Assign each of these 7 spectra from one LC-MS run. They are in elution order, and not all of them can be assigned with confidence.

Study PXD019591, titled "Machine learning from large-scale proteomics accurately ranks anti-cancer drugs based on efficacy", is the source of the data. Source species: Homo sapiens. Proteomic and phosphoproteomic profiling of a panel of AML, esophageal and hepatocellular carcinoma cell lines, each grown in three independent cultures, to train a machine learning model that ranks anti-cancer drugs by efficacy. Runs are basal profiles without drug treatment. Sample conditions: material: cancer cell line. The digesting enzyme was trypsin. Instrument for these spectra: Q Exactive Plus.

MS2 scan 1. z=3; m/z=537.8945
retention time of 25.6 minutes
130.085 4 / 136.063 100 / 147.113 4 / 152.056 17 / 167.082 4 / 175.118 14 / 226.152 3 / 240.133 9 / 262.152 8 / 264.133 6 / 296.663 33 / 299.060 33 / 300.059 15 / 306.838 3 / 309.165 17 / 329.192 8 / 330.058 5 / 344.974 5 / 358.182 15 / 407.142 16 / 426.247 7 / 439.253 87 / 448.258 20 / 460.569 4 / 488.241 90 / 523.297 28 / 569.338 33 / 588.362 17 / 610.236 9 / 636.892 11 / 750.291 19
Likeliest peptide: RGSS(+79.97)AAAS(+79.97)PGSPPPGR
Estimated confidence: speculative, 25%
Also possible: RGS(+79.97)SAAAS(+79.97)PGSPPPGR - speculative, 25%; RGSS(+79.97)AAASPGS(+79.97)PPPGR - speculative, 15%; RGS(+79.97)SAAASPGS(+79.97)PPPGR - speculative, 15%; something else - speculative, 20%
Precursor neutral mass: 1610.662 Da
Explained peaks under the best match:
130.085 4 ? / 136.063 100 ? / 147.113 4 ? / 152.056 17 ? / 167.082 4 ? / 175.118 14 y1 / 226.152 3 ? / 240.133 9 ? / 262.152 8 y5++ / 264.133 6 ? / 296.663 33 y6-H2O++ / 299.060 33 ? / 300.059 15 ? / 306.838 3 ? / 309.165 17 ? / 329.192 8 y3 / 330.058 5 ? / 344.974 5 ? / 358.182 15 ? / 407.142 16 ? / 426.247 7 y4 / 439.253 87 ? / 448.258 20 ? / 460.569 4 ? / 488.241 90 ? / 523.297 28 y5 / 569.338 33 ? / 588.362 17 ? / 610.236 9 b6 / 636.892 11 ? / 750.291 19 b8-H3PO4

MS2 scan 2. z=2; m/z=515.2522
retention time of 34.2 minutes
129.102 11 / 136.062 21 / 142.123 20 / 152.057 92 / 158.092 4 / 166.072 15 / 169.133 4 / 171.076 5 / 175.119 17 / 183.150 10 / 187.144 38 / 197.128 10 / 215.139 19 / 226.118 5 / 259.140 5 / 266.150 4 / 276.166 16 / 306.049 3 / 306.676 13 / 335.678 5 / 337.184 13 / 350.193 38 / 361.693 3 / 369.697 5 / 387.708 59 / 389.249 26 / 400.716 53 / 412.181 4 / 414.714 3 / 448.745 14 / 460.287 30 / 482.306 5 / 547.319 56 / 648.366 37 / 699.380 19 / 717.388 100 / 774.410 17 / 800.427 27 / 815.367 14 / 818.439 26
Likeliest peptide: LTS(+79.97)TSAITR
Estimated confidence: firm, 99%
Also possible: none
Precursor neutral mass: 1028.490 Da
Explained peaks:
129.102 11 ? / 136.062 21 ? / 142.123 20 ? / 152.057 92 ? / 158.092 4 y1-NH3 / 166.072 15 ? / 169.133 4 ? / 171.076 5 ? / 175.119 17 y1 / 183.150 10 ? / 187.144 38 a2 / 197.128 10 b2-H2O / 215.139 19 b2 / 226.118 5 ? / 259.140 5 y2-NH3 / 266.150 4 ? / 276.166 16 y2 / 306.049 3 ? / 306.676 13 ? / 335.678 5 ? / 337.184 13 ? / 350.193 38 ? / 361.693 3 ? / 369.697 5 ? / 387.708 59 ? / 389.249 26 y3 / 400.716 53 ? / 412.181 4 ? / 414.714 3 ? / 448.745 14 ? / 460.287 30 y4 / 482.306 5 ? / 547.319 56 y5 / 648.366 37 y6 / 699.380 19 ? / 717.388 100 y7-H3PO4 / 774.410 17 ? / 800.427 27 ? / 815.367 14 y7 / 818.439 26 y8-H3PO4

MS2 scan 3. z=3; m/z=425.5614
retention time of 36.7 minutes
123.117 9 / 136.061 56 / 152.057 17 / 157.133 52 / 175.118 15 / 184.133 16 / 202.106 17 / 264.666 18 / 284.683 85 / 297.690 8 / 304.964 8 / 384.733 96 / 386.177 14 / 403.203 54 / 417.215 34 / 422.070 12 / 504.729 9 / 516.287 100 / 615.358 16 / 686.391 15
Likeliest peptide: AISSTEAVLNNR
Estimated confidence: good, 90%
Also possible: none
Precursor neutral mass: 1273.662 Da
Explained peaks:
123.117 9 ? / 136.061 56 ? / 152.057 17 ? / 157.133 52 a2 / 175.118 15 y1 / 184.133 16 ? / 202.106 17 y3++ / 264.666 18 ? / 284.683 85 ? / 297.690 8 ? / 304.964 8 ? / 384.733 96 ? / 386.177 14 y3-NH3 / 403.203 54 y3 / 417.215 34 ? / 422.070 12 ? / 504.729 9 ? / 516.287 100 y4 / 615.358 16 y5 / 686.391 15 y6

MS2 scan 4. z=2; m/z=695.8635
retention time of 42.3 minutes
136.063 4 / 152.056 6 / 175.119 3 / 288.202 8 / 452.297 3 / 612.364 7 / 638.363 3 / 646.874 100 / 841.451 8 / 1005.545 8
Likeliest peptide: S(+79.97)LLRPGQAAELR
Estimated confidence: good, 90%
Also possible: none
Precursor neutral mass: 1389.712 Da
Explained peaks:
136.063 4 ? / 152.056 6 ? / 175.119 3 y1 / 288.202 8 y2 / 452.297 3 b4-H3PO4 / 612.364 7 y11++ / 638.363 3 ? / 646.874 100 precursor-H3PO4++ / 841.451 8 y8 / 1005.545 8 b10-H3PO4

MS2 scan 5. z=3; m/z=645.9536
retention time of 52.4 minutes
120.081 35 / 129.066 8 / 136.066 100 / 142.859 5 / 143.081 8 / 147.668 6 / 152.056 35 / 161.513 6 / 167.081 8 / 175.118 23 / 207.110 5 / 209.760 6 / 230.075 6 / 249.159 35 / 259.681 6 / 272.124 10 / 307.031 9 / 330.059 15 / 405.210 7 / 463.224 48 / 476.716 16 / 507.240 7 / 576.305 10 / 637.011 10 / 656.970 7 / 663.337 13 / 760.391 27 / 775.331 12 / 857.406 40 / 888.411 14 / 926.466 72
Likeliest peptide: IYSFTDNAPS(+79.97)PSIGGSSR
Estimated confidence: good, 90%
Also possible: none
Precursor neutral mass: 1934.839 Da
Explained peaks:
120.081 35 Imm-F / 129.066 8 ? / 136.066 100 ? / 142.859 5 ? / 143.081 8 ? / 147.668 6 ? / 152.056 35 ? / 161.513 6 ? / 167.081 8 ? / 175.118 23 y1 / 207.110 5 ? / 209.760 6 ? / 230.075 6 int. DN / 249.159 35 a2 / 259.681 6 ? / 272.124 10 ? / 307.031 9 ? / 330.059 15 ? / 405.210 7 ? / 463.224 48 y5 / 476.716 16 ? / 507.240 7 ? / 576.305 10 y6 / 637.011 10 ? / 656.970 7 ? / 663.337 13 y7 / 760.391 27 y8 / 775.331 12 ? / 857.406 40 ? / 888.411 14 ? / 926.466 72 y10-H3PO4

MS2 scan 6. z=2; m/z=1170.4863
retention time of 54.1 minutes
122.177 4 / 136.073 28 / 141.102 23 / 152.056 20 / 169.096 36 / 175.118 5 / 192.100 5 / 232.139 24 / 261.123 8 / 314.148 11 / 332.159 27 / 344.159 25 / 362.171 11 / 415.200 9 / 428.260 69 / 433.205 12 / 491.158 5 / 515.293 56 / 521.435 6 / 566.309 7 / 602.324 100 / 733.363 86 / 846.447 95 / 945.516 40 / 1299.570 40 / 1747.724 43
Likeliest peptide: APYTC(+57.02)GGDS(+79.97)DQYVLMSSPVGR
Estimated confidence: tentative, 60%
Also possible: APYTC(+57.02)GGDSDQY(+79.97)VLMSSPVGR - speculative, 35%
Precursor neutral mass: 2338.958 Da
Explained peaks under the best match:
122.177 4 ? / 136.073 28 Imm-Y / 141.102 23 a2 / 152.056 20 ? / 169.096 36 b2 / 175.118 5 y1 / 192.100 5 ? / 232.139 24 y2 / 261.123 8 int. PY / 314.148 11 b3-H2O / 332.159 27 b3 / 344.159 25 int. PYT-H2O / 362.171 11 int. PYT / 415.200 9 b4-H2O / 428.260 69 y4 / 433.205 12 b4 / 491.158 5 ? / 515.293 56 y5 / 521.435 6 ? / 566.309 7 ? / 602.324 100 y6 / 733.363 86 y7 / 846.447 95 y8 / 945.516 40 y9 / 1299.570 40 ? / 1747.724 43 y16

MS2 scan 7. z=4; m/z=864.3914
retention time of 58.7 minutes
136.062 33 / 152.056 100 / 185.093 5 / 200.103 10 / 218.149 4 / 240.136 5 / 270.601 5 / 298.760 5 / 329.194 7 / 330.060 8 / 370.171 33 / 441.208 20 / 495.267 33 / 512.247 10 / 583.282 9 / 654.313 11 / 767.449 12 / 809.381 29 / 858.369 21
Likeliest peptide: (+42.01)-AAQGAAAAVAAGTSGVAGEGEPGPGENAAAEGTAPS(+79.97)PGR
Estimated confidence: tentative, 60%
Also possible: something else - tentative, 40%
Precursor neutral mass: 3453.536 Da
Explained peaks:
136.062 33 ? / 152.056 100 ? / 185.093 5 b2 / 200.103 10 int. AQ / 218.149 4 ? / 240.136 5 ? / 270.601 5 ? / 298.760 5 ? / 329.194 7 y3 / 330.060 8 ? / 370.171 33 b4 / 441.208 20 b5 / 495.267 33 y5-H3PO4 / 512.247 10 b6 / 583.282 9 b7 / 654.313 11 b8 / 767.449 12 ? / 809.381 29 y18-H3PO4++ / 858.369 21 y18++